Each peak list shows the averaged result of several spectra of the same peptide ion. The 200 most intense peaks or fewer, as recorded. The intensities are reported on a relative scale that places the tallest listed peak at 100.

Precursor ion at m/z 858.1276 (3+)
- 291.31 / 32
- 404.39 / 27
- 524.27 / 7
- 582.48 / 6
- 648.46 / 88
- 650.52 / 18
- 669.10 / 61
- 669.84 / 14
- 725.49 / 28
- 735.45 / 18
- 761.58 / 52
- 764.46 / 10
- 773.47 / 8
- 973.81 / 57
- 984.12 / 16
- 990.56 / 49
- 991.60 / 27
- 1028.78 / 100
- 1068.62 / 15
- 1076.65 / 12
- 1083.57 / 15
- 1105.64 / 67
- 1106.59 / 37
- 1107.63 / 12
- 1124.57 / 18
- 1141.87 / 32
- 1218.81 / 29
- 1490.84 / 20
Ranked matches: {"(itraq4)-IITHPNFN(deam)GNTLDNDIMLIK(itraq4)": 0.75, "(itraq4)-IITHPN(deam)FNGNTLDNDIMLIK(itraq4)": 0.10, "(itraq4)-IITHPNFNGN(deam)TLDNDIMLIK(itraq4)": 0.05}
Interpreted peaks (top candidate): y(1) (291.31), y(2) (404.39), y(4) (648.46), y(5) (761.58), y(7) (990.56), y(8) (1105.64), y(9) (1218.81), y(12) (1490.84), b(17) 2+ (1028.78), b(19) 2+ (1141.87), b(11)-H2O 2+ (669.10), b(12)-H2O 2+ (725.49), y(7) isotope (991.60), y(8) isotope (1106.59)

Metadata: Sample: Arabidopsis thaliana. The fragments were produced by CID. Fragment masses are of low resolution, good to about 0.5 m/z.